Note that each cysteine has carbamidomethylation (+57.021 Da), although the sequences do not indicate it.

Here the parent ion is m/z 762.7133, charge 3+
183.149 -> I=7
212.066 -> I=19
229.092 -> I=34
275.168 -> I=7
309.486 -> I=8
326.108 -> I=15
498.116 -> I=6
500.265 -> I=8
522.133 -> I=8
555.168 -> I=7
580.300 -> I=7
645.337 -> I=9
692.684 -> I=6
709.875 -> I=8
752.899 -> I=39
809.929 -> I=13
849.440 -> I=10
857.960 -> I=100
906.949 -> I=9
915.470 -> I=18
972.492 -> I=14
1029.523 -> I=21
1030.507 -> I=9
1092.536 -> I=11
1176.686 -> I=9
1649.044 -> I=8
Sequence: NNNNDPISQQRPQLSFGTQK
Posterior probability: 0.90
Lower-ranked matches: none close
Mods: none; Formula: C95H152N32O34; Calculated mass: 2285.1149 Da; Backbone bonds with an ion: 8 of 19; Precursor neutral mass: 2285.118 Da; Residues whose order the peaks leave open: P6-I7, S8-Q9, Q10-S15, F16-T18, Q19-K20
Marked peaks: 212.066 b2-NH3, 229.092 b2, 275.168 y2, 326.108 b3-NH3, 555.168 b5-NH3, 580.300 y5, 645.337 y11++, 752.899 y13++, 849.440 y15-NH3++, 857.960 y15++, 906.949 y16-NH3++, 915.470 y16++, 972.492 y17++, 1029.523 y18++

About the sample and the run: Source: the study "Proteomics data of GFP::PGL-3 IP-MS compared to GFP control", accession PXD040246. This sample is of Caenorhabditis elegans origin. Experimental condition: material: embryos; treatment: heat stress (26 °C); extract: GFP-Trap immunoprecipitation. Enzymatic digestion was performed using trypsin. Instrument and fragmentation method: Orbitrap Exploris 480, HCD.